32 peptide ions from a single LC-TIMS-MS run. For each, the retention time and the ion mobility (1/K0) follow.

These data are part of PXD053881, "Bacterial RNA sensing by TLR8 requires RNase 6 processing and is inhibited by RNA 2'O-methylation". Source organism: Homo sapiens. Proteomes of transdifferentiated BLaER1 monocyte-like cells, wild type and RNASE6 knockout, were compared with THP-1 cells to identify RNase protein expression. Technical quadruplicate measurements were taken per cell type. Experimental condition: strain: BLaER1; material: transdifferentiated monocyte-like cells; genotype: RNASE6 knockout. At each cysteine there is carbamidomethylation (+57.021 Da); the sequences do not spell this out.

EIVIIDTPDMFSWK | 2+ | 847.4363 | 87.5 min | 1.075
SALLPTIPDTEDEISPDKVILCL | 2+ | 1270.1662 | 91.7 min | 1.310
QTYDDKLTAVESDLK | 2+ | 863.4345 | 50.8 min | 1.094
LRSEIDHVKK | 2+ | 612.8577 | 4.4 min | 0.907
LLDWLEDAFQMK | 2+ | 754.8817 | 91.2 min | 1.037
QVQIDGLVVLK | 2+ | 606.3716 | 72.6 min | 0.943
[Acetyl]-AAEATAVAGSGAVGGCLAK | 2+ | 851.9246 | 61.5 min | 1.199
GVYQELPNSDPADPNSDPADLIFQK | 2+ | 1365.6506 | 80.0 min | 1.356
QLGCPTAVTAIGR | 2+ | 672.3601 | 41.7 min | 0.953
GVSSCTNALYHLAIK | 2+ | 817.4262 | 54.4 min | 1.093
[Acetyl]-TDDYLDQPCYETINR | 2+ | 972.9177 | 60.5 min | 1.127
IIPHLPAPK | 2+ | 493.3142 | 31.3 min | 0.854
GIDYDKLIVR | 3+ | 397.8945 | 49.8 min | 0.724
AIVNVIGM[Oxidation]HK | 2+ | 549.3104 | 22.9 min | 0.871
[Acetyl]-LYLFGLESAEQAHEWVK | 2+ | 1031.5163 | 87.3 min | 1.279
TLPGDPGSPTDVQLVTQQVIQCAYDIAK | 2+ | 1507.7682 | 93.9 min | 1.423
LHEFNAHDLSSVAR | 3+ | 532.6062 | 36.1 min | 0.793
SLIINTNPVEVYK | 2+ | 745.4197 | 65.2 min | 1.026
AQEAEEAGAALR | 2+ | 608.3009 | 16.2 min | 0.890
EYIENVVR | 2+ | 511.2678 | 32.7 min | 0.875
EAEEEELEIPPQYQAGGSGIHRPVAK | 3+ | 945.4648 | 48.8 min | 0.978
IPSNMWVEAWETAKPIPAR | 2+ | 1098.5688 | 78.5 min | 1.315
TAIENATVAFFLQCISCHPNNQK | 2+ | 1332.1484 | 87.1 min | 1.492
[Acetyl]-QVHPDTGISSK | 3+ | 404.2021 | 14.6 min | 0.751
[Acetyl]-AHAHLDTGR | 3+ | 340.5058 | 4.7 min | 0.699
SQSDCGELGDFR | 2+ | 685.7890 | 31.2 min | 0.934
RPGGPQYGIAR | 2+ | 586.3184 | 10.4 min | 0.898
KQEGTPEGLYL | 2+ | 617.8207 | 45.9 min | 0.919
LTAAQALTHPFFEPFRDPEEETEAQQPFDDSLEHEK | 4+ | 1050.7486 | 78.8 min | 1.053
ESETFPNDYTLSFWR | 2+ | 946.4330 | 83.4 min | 1.133
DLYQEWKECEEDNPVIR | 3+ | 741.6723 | 71.6 min | 0.874
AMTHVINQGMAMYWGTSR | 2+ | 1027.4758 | 63.4 min | 1.167